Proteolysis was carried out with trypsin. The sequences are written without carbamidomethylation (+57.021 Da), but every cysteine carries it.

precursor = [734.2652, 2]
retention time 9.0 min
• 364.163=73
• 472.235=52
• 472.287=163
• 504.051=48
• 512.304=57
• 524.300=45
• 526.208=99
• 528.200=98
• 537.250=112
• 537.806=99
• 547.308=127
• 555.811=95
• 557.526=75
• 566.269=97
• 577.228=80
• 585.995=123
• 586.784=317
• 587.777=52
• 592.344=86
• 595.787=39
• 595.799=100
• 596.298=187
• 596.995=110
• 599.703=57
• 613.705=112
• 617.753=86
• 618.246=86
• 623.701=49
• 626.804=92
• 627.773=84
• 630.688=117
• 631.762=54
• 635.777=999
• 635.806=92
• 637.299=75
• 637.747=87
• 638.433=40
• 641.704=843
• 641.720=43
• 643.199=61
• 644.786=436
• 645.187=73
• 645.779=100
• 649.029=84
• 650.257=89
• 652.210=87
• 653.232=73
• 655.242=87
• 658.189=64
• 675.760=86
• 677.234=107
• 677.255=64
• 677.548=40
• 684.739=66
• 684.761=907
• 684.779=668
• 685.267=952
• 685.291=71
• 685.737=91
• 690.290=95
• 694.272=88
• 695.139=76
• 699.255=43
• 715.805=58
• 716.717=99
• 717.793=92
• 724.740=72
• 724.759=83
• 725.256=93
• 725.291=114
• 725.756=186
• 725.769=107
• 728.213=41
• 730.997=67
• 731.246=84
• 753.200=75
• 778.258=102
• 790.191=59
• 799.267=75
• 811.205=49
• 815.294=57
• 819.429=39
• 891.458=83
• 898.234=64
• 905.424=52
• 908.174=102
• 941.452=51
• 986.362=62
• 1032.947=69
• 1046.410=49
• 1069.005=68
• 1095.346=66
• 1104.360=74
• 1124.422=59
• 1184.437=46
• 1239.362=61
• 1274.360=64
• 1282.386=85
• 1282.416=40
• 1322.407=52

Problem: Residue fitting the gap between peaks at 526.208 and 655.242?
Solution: The residue matching the gap of 129.034 is glutamate (E), residue mass 129.043.

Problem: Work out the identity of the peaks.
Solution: 364.163 = y3, 526.208 = b4, 623.701 = b9-H2O²⁺, 641.704 = y9²⁺, 652.210 = b10-H2O²⁺, 653.232 = y5, 655.242 = b5, 685.267 = parent-H3PO4²⁺, 725.256 = parent-H2O²⁺, 725.756 = parent-NH3²⁺, 790.191 = internal PY[+79.9663]ECC, 815.294 = b6, 1104.360 = b8, 1282.386 = y9

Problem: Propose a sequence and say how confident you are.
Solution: GKPY[+79.9663]ECCECGK
Reliability: 0.90
Not ruled out: none